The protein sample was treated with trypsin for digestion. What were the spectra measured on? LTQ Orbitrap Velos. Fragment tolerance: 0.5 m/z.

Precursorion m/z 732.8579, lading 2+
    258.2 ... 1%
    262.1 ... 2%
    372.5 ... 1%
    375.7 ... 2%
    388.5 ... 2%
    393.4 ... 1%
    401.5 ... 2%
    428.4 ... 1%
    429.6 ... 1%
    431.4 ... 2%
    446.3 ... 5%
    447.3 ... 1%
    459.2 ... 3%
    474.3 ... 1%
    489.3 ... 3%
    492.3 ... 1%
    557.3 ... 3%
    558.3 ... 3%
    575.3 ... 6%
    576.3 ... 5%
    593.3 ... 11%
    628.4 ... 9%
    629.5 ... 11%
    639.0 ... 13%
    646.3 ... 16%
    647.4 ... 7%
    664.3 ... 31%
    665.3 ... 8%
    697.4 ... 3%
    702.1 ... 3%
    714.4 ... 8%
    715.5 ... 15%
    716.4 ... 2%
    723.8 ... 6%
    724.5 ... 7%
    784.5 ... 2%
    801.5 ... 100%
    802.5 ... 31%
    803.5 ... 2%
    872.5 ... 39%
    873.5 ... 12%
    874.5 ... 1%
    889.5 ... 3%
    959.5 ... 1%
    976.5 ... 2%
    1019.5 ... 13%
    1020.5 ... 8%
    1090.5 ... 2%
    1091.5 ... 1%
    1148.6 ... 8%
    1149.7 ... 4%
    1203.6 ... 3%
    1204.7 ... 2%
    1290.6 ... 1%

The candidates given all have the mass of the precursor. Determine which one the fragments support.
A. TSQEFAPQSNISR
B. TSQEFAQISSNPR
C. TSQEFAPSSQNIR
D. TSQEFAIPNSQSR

A fits best.

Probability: 0.99
Interpreted peaks: 262.1 -> y2, 446.3 -> b4, 447.3 -> b4 13C, 489.3 -> y4, 575.3 -> b5-H2O, 593.3 -> b5, 639.0 -> y11++, 646.3 -> b6-H2O, 664.3 -> b6, 665.3 -> b6 13C, 801.5 -> y7, 802.5 -> y7 13C, 872.5 -> y8, 873.5 -> y8 13C, 889.5 -> b8, 976.5 -> b9, 1019.5 -> y9, 1020.5 -> y9 13C, 1090.5 -> b10, 1091.5 -> b10 13C, 1148.6 -> y10, 1149.7 -> y10 13C, 1203.6 -> b11, 1204.7 -> b11 13C, 1290.6 -> b12